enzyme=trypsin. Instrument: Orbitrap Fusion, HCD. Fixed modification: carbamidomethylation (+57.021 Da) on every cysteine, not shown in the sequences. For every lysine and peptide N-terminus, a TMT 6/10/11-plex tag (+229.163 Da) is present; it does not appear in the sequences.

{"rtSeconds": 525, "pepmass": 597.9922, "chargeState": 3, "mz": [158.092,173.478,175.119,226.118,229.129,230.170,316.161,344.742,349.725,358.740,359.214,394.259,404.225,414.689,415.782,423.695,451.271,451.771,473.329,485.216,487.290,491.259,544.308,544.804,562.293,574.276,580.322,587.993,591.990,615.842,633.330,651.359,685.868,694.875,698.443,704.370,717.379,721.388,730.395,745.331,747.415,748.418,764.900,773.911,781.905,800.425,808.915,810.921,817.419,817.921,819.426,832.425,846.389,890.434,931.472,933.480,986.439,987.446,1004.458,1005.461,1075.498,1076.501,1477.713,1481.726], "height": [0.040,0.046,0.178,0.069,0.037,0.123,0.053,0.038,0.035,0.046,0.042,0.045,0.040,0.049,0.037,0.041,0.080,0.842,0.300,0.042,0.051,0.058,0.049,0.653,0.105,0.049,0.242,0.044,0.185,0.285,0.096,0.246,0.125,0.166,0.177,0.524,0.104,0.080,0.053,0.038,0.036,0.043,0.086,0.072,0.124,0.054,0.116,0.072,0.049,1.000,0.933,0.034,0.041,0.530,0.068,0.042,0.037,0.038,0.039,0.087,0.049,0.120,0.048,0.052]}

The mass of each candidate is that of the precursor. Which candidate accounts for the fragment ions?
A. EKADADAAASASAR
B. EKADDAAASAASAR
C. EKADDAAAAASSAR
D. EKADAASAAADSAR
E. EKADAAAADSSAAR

Best fit: A
How many b and y ions does each candidate match? 22 for A, 19 for B, 19 for C, 12 for D and 15 for E.

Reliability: 99%
Interpreted peaks:
ion	m/z
y1-17	158.092
y1	175.119
y2-17	229.129
whole tag	230.170
y3-17	316.161
b2^2	358.740
b1	359.214
b3^2	394.259
y4	404.225
b4^2	451.771
b5^2	487.290
y5	491.259
b6^2	544.804
y6	562.293
b7^2	580.322
prec-18^3	591.990
b8^2	615.842
y7	633.330
b9^2	651.359
b10-18^2	685.868
b10^2	694.875
y8	704.370
y13^2	717.379
b11-18^2	721.388
b11^2	730.395
b12-18^2	764.900
b12^2	773.911
b13-18^2	800.425
y10	890.434
y11-18	987.446
y11	1005.461
y12	1076.501